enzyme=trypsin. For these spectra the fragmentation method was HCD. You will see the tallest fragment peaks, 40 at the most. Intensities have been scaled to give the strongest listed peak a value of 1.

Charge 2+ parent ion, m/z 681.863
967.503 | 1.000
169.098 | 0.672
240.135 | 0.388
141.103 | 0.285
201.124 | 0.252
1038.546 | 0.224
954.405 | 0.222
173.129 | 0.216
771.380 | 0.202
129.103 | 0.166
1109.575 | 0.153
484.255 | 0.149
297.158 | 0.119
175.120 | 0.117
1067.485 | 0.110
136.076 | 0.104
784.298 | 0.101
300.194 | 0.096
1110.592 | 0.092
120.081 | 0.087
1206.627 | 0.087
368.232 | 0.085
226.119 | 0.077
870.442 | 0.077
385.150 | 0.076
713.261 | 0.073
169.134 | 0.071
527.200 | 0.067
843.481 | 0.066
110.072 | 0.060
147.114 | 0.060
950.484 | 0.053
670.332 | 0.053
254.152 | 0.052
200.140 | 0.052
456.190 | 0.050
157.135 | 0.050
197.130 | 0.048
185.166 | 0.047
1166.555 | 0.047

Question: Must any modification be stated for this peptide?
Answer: None to report.

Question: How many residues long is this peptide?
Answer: It contains 13 residues.

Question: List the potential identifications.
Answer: GVPAAPVTNFYAR (0.99)

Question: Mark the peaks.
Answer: 967.50 is y8, 169.10 is int(PA), 240.14 is int(PAA), 141.10 is int(PA-CO), 201.12 is int(VT), 1038.55 is y9, 173.13 is int(VT-CO), 771.38 is y6, 129.10 is a2, 1109.58 is y10, 484.26 is y8++, 175.12 is y1, 136.08 is imm(Y), 120.08 is imm(F), 1206.63 is y11, 870.44 is y7, 169.13 is int(VP-CO), 950.48 is y8-NH3, 670.33 is y5, 254.15 is b3, 197.13 is int(VP)

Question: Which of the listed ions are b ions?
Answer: b3.